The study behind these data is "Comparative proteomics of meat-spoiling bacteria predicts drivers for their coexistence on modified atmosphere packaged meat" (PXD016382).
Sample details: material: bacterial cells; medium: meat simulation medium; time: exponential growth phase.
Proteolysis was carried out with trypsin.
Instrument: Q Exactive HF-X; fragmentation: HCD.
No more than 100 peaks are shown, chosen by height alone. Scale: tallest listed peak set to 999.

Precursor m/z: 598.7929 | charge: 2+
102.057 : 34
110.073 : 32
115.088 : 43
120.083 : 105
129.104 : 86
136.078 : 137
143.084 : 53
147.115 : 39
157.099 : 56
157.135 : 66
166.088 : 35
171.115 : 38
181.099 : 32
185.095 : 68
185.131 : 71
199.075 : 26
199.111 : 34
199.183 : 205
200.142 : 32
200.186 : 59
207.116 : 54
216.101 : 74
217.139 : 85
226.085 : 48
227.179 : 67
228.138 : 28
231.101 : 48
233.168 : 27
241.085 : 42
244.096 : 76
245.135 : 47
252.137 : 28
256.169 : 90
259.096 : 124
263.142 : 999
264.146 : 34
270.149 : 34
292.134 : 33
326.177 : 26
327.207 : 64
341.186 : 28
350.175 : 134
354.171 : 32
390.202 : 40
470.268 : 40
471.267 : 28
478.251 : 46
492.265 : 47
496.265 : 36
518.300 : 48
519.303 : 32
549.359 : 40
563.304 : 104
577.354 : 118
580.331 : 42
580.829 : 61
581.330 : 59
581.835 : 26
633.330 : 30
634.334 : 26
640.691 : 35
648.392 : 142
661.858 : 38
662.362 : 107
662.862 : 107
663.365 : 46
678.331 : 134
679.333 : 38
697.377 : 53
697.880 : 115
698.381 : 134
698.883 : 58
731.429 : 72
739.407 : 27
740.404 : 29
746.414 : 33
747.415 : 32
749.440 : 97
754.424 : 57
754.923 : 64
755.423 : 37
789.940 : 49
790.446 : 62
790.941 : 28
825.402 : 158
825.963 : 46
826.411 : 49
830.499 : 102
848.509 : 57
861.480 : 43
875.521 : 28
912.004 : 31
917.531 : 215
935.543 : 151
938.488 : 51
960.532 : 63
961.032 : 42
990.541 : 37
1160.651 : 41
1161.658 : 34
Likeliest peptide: EEIFDAMSRV, probability 90%
Mods: none | Elemental formula: C51H81N13O18S | Error: +14.1 ppm | Share of listed intensity explained: 14% | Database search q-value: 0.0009 | Neutral mass: 1195.571 Da
Identified fragments: a1 102.06, immonium F 120.08, a2 231.10, b2-H2O 241.09, b2 259.10, b3-H2O 354.17, y4 492.27, y5 563.30, y6 678.33, y6 isotope 679.33, y7 825.40, y7 isotope 826.41, y8 938.49